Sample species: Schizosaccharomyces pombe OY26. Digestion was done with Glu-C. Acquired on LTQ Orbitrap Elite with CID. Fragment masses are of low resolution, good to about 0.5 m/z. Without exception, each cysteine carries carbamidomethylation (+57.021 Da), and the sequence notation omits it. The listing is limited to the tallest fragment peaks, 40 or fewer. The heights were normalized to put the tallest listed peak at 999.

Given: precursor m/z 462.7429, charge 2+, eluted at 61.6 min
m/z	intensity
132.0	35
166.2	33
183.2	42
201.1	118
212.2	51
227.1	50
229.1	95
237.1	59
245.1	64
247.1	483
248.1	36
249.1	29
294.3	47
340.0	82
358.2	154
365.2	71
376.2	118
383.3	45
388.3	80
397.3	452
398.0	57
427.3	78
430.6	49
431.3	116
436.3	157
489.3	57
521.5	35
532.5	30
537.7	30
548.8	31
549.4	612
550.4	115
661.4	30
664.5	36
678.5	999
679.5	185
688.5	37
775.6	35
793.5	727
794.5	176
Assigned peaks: b6 678.5, b7 793.5, b5 549.4, y2 247.1, b7²⁺ 397.3, b6 isotope 679.5, b7 isotope 794.5, b4 436.3, y3-H2O 358.2, y3 376.2, b5 isotope 550.4, y2-H2O 229.1, b6²⁺ 340.0, b7-H2O²⁺ 388.3, b3 365.2, b2 237.1, y4 489.3, y6 688.5, y1 132.0, b6-NH3 661.4
Match: VHQALEDL
Match confidence: very high
Elemental formula: C40H65N11O14 | Matched intensity: 82% | From protein: Tropomyosin (cdc8, Q02088) | Organism: Schizosaccharomyces pombe | Measured neutral mass: 923.471 Da | Residues the ladder does not order: V1-H2